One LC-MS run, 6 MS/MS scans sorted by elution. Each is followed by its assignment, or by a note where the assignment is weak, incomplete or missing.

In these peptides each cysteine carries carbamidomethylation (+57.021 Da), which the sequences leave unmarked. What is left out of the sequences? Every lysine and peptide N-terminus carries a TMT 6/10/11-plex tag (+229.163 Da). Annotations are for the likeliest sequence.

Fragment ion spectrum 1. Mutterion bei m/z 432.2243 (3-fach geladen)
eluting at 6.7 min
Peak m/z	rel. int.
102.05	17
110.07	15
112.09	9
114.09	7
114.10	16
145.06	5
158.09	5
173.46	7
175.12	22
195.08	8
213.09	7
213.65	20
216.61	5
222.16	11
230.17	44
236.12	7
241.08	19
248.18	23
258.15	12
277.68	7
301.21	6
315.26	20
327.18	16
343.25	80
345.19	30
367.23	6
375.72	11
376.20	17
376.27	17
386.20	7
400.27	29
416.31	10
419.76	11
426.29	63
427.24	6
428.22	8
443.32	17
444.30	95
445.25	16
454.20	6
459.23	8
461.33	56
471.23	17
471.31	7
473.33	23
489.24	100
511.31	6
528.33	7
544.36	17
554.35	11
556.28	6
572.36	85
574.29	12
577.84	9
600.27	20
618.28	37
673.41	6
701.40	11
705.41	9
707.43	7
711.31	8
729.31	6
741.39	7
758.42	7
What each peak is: none made
Top hit: none found

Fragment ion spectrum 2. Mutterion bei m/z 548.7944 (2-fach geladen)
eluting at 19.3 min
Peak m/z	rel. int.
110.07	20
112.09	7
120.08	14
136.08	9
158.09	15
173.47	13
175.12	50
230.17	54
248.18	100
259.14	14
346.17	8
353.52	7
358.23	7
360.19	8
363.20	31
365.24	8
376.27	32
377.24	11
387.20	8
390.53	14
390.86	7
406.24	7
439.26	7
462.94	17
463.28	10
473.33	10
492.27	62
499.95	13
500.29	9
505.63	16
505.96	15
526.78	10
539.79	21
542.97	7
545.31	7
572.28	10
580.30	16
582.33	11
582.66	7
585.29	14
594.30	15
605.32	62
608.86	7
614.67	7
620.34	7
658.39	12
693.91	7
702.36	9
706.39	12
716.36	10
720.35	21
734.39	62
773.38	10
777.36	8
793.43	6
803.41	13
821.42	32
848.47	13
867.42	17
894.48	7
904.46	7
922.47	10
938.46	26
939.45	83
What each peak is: 175.12 -> y_1, 363.20 -> y_3, 605.32 -> y_5, 720.35 -> y_6, 377.24 -> b_1, 492.27 -> b_2, 734.39 -> b_4, 821.42 -> b_5, 922.47 -> b_6, 158.09 -> y_1-NH3, 259.14 -> y_2-NH3, 346.17 -> y_3-NH3, 803.41 -> b_5-H2O, 904.46 -> b_6-H2O, 706.39 -> a_4, 793.43 -> a_5, 539.79 -> p-H2O++, 112.09 -> Imm-R-NH3, 120.08 -> Imm-F, 230.17 -> tag ion
Top hit: FDLESTR - 0.50

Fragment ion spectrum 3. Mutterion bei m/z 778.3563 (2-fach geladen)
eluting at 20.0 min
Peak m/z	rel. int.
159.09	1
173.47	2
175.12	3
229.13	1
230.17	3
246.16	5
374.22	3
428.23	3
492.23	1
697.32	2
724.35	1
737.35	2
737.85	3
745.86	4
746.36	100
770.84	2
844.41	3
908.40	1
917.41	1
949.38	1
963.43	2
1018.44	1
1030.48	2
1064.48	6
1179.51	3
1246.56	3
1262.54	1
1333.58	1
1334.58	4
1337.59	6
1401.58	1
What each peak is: none made
Top hit: no reliable match

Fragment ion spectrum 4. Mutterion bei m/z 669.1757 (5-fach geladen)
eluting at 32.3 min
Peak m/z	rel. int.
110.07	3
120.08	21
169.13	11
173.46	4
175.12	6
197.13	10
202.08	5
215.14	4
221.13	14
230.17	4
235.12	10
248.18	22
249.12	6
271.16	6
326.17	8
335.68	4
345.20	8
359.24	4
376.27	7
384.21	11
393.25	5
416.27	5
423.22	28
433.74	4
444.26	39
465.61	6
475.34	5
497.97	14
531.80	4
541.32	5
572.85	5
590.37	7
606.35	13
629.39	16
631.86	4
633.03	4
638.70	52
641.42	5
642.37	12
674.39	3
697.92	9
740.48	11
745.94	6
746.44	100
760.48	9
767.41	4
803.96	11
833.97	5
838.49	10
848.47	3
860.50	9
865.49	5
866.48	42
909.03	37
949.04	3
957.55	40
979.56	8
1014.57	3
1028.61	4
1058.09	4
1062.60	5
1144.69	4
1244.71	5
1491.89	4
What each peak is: none made
Top hit: unassigned

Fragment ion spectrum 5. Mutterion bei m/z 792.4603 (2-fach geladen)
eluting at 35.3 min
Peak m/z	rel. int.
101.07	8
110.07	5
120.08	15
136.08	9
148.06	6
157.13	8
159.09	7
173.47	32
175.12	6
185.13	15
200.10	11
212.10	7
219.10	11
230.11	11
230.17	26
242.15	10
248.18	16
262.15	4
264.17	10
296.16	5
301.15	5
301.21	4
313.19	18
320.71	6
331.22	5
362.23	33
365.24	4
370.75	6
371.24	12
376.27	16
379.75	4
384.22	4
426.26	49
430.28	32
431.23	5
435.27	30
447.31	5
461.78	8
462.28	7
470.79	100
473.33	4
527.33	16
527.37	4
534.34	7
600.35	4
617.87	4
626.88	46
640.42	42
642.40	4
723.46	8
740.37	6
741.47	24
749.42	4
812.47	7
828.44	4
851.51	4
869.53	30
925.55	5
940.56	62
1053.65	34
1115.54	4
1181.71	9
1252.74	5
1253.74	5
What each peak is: 148.06 -> y_1, 219.10 -> y_2, 331.22 -> b_1, 430.28 -> b_2, 640.42 -> b_4, 741.47 -> b_5, 869.53 -> b_6, 940.56 -> b_7, 1053.65 -> b_8, 1181.71 -> b_9, 1252.74 -> b_10, 723.46 -> b_5-H2O, 851.51 -> b_6-H2O, 301.15 -> int(TQA), 313.19 -> int(QAL), 384.22 -> int(ALQA), 101.07 -> Imm-Q, 230.17 -> tag ion, 1253.74 -> b_10 13C
Top hit: TVPLTQALQALAE - 0.99
Chemical formula: C68[13C]4H123N16[15N]O22 | Error: -4.6 ppm | Share of listed intensity explained: 37% | Cleavages seen: 11 of 12 | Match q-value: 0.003 | Species: Chaetomium thermophilum | Residues the ladder does not order: P3-L4

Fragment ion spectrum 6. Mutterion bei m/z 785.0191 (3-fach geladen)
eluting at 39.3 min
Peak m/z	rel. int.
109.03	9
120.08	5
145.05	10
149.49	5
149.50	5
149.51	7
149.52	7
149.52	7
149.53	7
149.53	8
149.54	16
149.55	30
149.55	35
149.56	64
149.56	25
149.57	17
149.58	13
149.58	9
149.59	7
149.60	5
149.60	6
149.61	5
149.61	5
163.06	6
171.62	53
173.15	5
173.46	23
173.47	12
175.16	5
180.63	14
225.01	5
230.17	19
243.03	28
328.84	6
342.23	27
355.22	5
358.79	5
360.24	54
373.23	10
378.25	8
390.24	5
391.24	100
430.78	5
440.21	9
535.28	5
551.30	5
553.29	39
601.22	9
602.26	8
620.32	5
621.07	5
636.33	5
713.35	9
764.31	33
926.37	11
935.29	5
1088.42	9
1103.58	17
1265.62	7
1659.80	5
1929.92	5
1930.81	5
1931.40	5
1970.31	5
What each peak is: none made
Top hit: unassigned

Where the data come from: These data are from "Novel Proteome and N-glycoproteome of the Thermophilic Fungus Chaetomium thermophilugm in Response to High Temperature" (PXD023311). The sample is from Thermochaetoides thermophila. enzyme=trypsin. Spectra were acquired by HCD fragmentation; the instrument was Q Exactive Plus.